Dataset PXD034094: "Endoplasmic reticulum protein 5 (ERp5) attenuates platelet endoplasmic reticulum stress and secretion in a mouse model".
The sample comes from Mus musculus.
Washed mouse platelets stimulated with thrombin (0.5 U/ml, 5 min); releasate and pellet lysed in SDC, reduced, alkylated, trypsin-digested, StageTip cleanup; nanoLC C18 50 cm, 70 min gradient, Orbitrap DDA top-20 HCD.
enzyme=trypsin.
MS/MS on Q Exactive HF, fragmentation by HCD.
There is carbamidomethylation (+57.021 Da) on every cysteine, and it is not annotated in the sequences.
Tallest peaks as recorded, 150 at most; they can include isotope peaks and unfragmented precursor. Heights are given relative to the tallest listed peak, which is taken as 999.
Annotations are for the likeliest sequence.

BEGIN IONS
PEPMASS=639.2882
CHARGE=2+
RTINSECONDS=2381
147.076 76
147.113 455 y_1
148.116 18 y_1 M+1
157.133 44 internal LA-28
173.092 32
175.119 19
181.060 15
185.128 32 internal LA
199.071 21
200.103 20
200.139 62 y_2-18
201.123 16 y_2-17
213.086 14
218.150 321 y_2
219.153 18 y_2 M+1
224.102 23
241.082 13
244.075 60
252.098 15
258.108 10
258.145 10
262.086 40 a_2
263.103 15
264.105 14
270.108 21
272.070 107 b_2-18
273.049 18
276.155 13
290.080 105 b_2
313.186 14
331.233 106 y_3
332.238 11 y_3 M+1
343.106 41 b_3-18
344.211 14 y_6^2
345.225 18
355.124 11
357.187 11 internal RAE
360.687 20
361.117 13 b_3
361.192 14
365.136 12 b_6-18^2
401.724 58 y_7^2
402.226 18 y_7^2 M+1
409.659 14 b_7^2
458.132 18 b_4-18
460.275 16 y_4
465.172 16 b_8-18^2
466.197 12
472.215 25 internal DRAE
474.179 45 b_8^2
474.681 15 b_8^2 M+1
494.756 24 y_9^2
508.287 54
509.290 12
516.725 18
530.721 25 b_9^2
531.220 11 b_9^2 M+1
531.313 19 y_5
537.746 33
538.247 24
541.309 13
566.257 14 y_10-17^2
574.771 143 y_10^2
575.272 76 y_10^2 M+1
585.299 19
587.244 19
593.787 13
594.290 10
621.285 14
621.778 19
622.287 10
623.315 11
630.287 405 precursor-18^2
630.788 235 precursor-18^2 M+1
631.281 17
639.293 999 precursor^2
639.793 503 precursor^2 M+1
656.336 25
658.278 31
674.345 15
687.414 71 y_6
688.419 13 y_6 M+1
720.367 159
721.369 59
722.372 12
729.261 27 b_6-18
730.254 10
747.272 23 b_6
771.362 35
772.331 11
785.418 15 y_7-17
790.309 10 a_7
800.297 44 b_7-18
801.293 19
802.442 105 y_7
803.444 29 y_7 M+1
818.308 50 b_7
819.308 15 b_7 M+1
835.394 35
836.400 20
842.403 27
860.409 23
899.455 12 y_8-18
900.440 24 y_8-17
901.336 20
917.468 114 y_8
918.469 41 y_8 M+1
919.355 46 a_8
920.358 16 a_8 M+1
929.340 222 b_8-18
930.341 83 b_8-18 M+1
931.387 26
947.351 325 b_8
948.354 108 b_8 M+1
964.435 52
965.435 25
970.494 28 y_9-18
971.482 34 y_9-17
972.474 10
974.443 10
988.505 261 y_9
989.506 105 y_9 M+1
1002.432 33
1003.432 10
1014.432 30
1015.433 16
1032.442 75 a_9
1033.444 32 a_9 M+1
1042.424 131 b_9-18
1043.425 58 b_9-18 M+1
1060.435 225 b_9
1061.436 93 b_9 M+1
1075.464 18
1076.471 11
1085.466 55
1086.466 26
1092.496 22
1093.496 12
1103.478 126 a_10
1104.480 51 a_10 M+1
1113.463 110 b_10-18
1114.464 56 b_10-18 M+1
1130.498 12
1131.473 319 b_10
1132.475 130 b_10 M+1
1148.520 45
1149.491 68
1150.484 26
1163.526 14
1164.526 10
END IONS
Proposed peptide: ECADDRAELAK
ID confidence: strong, 90%
Mods: only the fixed ones | Elemental formula: C50H84N16O21S | Mass error: -7.8 ppm | Backbone bonds with an ion: 10 of 10 | Protein match: Albumin (Alb, P07724) | Location: 276-286 | Taxon: Mus musculus | Observed mass: 1276.562 Da | Termini: one end was not made by the enzyme